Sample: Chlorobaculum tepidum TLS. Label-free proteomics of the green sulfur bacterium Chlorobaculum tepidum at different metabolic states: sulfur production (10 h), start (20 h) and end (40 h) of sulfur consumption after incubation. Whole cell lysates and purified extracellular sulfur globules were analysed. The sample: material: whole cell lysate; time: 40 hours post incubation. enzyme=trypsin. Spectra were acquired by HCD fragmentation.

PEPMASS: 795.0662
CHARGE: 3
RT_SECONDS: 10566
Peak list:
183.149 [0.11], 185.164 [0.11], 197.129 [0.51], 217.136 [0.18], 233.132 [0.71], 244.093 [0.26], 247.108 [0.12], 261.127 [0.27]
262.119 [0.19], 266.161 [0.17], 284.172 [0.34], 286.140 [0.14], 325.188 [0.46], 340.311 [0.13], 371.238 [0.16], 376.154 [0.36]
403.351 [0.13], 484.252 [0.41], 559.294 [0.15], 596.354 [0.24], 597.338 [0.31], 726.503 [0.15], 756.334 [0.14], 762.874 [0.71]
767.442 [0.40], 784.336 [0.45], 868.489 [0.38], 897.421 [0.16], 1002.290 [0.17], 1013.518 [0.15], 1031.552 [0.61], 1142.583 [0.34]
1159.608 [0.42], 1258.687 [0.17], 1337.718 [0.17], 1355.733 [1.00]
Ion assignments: 284.172 [y2 +HK], 484.252 [y4 +AE], 597.338 [y5 +I], 767.442 [y7 +GI], 868.489 [y8 +T], 1031.552 [y9 +Y], 1159.608 [y10 +Q], 1258.687 [y11 +V], 1355.733 [y12 +P], 261.127 [b2 +M[+15.9949]I], 376.154 [b3 +D], 784.336 [b7], 897.421 [b8 +L], 266.161 [y2-H2O], 1142.583 [y10-NH3], 1337.718 [y12-H2O], 197.129 [b2-CH4SO], 233.132 [a2], 756.334 [a7], 262.119 [internal FGG], 325.188 [internal PVQ]
Assignment: M[+15.9949]IDFGGFLMPVQYTGIIAEHK
Match probability: 99%
Chemical formula: C110H167N25O30S2; Calculated monoisotopic mass: 2382.1752 Da; Error: +0.7 ppm; Share of listed intensity explained: 73%; Bonds covered: 13 of 20; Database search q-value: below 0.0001; Protein match: Aminomethyltransferase (gcvT, Q8KBJ9); Position in protein: 17-37; Organism: Chlorobaculum tepidum